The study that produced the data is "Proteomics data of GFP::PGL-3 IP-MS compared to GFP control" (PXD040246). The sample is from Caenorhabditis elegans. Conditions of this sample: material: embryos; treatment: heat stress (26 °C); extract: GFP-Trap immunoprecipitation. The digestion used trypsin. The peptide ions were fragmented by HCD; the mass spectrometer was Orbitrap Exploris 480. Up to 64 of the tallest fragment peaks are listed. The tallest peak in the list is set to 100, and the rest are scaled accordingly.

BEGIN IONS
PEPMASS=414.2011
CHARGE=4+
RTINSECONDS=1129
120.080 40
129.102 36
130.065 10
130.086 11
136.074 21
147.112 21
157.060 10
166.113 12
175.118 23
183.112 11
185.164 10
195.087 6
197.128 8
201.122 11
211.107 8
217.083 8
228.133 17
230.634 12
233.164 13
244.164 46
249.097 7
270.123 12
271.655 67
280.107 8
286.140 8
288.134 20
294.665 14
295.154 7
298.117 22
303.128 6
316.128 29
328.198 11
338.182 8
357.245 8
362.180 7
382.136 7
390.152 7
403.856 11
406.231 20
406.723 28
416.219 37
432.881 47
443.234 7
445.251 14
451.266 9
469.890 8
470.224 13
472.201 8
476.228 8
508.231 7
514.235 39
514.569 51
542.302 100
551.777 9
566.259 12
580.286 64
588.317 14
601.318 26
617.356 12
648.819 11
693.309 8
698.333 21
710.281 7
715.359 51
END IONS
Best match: LDEHGGVDLEEERR (0.99)
Modified residues: none
Calculated mass: 1652.7754 Da
Matched intensity: 28%
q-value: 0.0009
From protein: SNU (Yeast Small NUclear ribonucleoprotein associated) homolog (snu-66, O01524)
Position in protein: 293-306
Taxon: Caenorhabditis elegans
Residues the ladder does not order: D2-E3, G6-D8, L9-E10
Fragment matches: 166.11 [y2++] | 175.12 [y1] | 201.12 [a2] | 211.11 [b2-H2O] | 230.63 [y3++] | 295.15 [y4++] | 382.14 [int(DEH)] | 416.22 [y6++] | 432.88 [y11+++] | 443.23 [y3-NH3] | 514.24 [y13+++] | 514.57 [y13+++ isotope] | 551.78 [y9++] | 580.29 [y10++] | 648.82 [y11++]